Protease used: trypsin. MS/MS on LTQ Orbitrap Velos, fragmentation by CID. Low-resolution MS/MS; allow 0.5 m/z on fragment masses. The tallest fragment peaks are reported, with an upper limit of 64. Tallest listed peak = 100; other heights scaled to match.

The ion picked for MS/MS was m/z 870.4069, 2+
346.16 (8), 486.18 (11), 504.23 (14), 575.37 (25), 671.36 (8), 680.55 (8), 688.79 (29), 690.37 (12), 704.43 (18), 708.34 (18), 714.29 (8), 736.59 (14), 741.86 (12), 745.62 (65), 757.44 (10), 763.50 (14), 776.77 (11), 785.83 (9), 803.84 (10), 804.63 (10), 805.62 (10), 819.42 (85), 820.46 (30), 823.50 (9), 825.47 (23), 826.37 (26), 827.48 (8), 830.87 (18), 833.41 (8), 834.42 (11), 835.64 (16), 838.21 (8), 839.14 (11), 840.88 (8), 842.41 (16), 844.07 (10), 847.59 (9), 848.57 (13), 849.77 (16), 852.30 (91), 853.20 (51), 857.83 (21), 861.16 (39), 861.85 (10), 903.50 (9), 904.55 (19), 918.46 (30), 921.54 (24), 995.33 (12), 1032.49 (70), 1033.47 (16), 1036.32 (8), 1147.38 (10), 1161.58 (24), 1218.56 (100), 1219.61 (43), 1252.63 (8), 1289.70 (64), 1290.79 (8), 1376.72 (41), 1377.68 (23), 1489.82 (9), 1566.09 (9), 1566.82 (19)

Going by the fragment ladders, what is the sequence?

The precursor is at m/z 870.4069, its charge is 2+, and its neutral mass is 1738.799 Da.

We read the y series from the C-terminus, starting from water plus a proton (19.018):
y ion 575.37: +556.35 = a stretch that the mass alone does not identify
y ion 704.43: +129.06 = E
y ion 819.42: +114.99 = D
y ion 918.46: +99.04 = V
y ion 1032.49: +114.03 = N
y ion 1161.58: +129.09 = E
y ion 1218.56: +56.98 = G
y ion 1289.70: +71.14 = A
y ion 1376.72: +87.02 = S
y ion 1489.82: +113.10 = L/I
Step from the final y ion to the whole peptide (MH+): 249.99 = a gap consistent with C + F, or C + M(+15.99), or H + L/I, or S + Y

The b-ion series, read from the N-terminus, with a start of 1.007 (one proton):
b ion 708.34: +707.33 = a stretch that the mass alone does not identify
b ion 921.54: +213.20 = a gap consistent with G + R, or N + V
b ion 1036.32: +114.78 = D
b ion 1252.63: +216.31 = a gap consistent with C + L/I, or D + T, or E + S
MH+ minus water minus the last b ion: 469.17 = a stretch that the mass alone does not identify

The complement of y 575.37 lies 87.19 from b 1252.63: S

Reading, N- to C-terminus: [249.99]LSAGENVDES[469.17] (unresolved stretches are given as masses). Leu and Ile weigh the same, so both are written L.

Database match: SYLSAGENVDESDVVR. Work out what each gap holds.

249.99 Da is SY, whose residues add up to 250.095.
469.17 Da is DVVR, whose residues add up to 469.265.
Its calculated mass is 1738.801 Da, and the precursor gives 1738.799.

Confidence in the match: very high, 99%
Ion assignments: 346.16 b3-H2O | 504.23 b5-H2O | 575.37 y5 | 688.79 y13^2 | 690.37 b7-H2O | 704.43 y6 | 708.34 b7 | 736.59 y14-H2O^2 | 745.62 y14^2 | 819.42 y7 | 820.46 y7 iso1 | 861.16 p-H2O^2 | 903.50 b9-H2O | 918.46 y8 | 921.54 b9 | 1032.49 y9 | 1033.47 y9 iso1 | 1036.32 b10 | 1161.58 y10 | 1218.56 y11 | 1219.61 y11 iso1 | 1252.63 b12 | 1289.70 y12 | 1290.79 y12 iso1 | 1376.72 y13 | 1377.68 y13 iso1 | 1489.82 y14